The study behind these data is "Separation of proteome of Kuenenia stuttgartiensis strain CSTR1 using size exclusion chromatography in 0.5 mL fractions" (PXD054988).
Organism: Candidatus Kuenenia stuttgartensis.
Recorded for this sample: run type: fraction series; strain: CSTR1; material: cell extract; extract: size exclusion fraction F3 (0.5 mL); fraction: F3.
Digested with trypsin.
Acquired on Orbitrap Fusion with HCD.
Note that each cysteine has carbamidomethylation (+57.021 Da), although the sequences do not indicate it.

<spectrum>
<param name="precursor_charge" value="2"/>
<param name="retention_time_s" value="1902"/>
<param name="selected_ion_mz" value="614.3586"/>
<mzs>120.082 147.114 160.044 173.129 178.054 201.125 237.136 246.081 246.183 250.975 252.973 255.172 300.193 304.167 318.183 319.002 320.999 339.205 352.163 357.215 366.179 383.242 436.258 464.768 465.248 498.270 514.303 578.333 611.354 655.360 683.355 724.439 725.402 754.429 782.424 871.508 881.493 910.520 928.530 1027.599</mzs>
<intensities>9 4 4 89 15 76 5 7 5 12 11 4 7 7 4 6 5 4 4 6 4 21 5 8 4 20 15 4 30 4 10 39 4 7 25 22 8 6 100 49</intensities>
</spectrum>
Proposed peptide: SLVGFLIDHVK, very high, 99%
Modifications: none
Chemical formula: C58H94N14O15
Precursor mass error: +0.3 ppm
Explained intensity: 81%
Bond coverage: 9 of 10
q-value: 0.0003
Neutral mass: 1226.703 Da
Ions assigned:
* 147.11 = y1
* 246.18 = y2
* 383.24 = y3
* 498.27 = y4
* 611.35 = y5
* 724.44 = y6
* 871.51 = y7
* 436.26 = y7 2+
* 928.53 = y8
* 464.77 = y8 2+
* 1027.60 = y9
* 514.30 = y9 2+
* 201.13 = b2
* 300.19 = b3
* 357.22 = b4
* 910.52 = y8-H2O
* 339.21 = b4-H2O
* 173.13 = a2
* 237.14 = int. HV
* 304.17 = int. VGF
* 318.18 = int. GFL
* 352.16 = int. DHV
* 366.18 = int. IDH
* 465.25 = int. IDHV
* 120.08 = imm F